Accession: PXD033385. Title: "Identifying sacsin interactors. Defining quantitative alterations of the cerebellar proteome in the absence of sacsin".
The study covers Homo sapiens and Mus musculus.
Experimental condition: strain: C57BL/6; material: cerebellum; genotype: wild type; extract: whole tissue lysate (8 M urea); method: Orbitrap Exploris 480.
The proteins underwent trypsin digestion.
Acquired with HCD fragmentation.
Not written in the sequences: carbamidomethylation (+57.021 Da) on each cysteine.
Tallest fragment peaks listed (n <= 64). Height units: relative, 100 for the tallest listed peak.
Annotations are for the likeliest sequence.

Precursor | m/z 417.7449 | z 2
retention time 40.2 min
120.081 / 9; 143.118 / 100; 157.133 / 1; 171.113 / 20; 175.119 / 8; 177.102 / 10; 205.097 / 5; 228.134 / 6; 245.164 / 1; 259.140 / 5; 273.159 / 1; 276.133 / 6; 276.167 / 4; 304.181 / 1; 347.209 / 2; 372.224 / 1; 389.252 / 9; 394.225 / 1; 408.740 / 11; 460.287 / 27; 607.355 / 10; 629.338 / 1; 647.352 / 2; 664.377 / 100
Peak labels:
| m/z | ion |
|---|---|
| 175.119 | y1 +R |
| 276.167 | y2 +T |
| 389.252 | y3 +I |
| 460.287 | y4 +A |
| 607.355 | y5 +F |
| 304.181 | y5++ |
| 664.377 | y6 +G |
| 171.113 | b2 +GI |
| 228.134 | b3 +G |
| 259.140 | y2-NH3 |
| 372.224 | y3-NH3 |
| 647.352 | y6-NH3 |
| 143.118 | a2 |
| 408.740 | precursor-H2O++ |
| 177.102 | int(GF-CO) |
| 205.097 | int(GF) |
| 276.133 | int(GFA) |
| 120.081 | immonium F |
Interpretation: GIGFAITR
Match confidence: 99%
Calculated mass: 833.4759 Da; Intensity explained: 98%; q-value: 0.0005; Precursor neutral mass: 833.475 Da; Residues the ladder does not order: G1-I2